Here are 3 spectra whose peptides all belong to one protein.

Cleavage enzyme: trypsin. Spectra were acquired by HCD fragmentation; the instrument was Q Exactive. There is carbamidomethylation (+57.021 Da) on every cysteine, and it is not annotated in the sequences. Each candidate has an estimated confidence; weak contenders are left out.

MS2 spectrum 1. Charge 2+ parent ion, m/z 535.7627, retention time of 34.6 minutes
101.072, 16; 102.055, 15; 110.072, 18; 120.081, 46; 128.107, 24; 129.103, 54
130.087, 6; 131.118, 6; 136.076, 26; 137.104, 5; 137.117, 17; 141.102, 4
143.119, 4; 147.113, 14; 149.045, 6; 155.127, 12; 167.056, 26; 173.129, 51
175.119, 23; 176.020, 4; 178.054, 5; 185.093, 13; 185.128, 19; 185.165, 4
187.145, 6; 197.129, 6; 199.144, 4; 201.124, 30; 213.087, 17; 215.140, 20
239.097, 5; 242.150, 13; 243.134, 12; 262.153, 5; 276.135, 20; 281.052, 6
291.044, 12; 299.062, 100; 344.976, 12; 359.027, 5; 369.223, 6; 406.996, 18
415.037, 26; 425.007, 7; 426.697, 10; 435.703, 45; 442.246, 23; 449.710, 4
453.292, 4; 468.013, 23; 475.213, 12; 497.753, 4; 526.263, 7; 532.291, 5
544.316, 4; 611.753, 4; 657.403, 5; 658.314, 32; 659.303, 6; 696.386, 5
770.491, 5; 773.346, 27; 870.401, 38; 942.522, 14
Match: VTPDTDWAR(+10)
ID confidence: very high
Labelled peaks:
y1: 185.128
y3: 442.246
y5: 658.314
y6: 773.346
y7: 870.401
y7 2+: 435.703
b2: 201.124
y7-H2O 2+: 426.697
a2: 173.129

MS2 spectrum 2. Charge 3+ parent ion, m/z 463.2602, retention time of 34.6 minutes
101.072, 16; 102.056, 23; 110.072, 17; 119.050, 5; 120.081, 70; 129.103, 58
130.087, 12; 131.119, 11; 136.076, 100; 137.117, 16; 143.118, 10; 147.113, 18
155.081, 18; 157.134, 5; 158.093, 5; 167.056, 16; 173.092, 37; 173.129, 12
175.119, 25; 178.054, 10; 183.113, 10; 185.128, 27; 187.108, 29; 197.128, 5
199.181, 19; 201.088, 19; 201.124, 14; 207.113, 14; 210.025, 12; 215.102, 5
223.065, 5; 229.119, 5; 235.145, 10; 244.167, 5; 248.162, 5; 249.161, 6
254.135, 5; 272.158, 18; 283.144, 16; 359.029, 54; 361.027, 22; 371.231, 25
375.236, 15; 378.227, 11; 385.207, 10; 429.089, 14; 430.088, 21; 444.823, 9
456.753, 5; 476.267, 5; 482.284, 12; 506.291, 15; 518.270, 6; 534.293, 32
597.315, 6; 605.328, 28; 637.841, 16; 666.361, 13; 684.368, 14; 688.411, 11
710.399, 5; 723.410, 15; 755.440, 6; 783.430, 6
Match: LYR(+10)PGSVAYVSR(+10)
ID confidence: very high
Labelled peaks:
y1: 185.128
y2: 272.158
y3: 371.231
y4: 534.293
y5: 605.328
y11 2+: 637.841
b6: 684.368
b7: 783.430
b6-H2O: 666.361
a2: 249.161
a7: 755.440
imm Y: 136.076

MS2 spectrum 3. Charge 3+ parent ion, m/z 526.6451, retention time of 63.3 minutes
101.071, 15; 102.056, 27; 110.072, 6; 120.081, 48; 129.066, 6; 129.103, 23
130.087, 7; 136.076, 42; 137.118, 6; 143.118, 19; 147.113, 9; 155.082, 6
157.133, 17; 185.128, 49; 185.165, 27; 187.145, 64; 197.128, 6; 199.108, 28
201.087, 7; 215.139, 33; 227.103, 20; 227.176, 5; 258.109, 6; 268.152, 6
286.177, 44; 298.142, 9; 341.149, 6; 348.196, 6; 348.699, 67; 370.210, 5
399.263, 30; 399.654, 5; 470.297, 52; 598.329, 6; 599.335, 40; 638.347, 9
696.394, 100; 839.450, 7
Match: TIAIIAEGIPEALTR(+10)
ID confidence: very high
Labelled peaks:
y1: 185.128
y4: 470.297
y5: 599.335
y6: 696.394
y6 2+: 348.699
b2: 215.139
b3: 286.177
b4: 399.263
b2-H2O: 197.128
a2: 187.145
internal PE-CO: 199.108
internal AE: 201.087
internal PE: 227.103
internal II: 227.176
internal AEG: 258.109
internal PEA: 298.142
imm E: 102.056

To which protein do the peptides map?
ATP-citrate synthase (ACLY, P53396, Homo sapiens).

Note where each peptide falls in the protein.
VTPDTDWAR (34-42), TIAIIAEGIPEALTR (593-607), LYRPGSVAYVSR (651-662).

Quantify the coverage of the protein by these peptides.
3% of the protein: 36 of 1101 residues.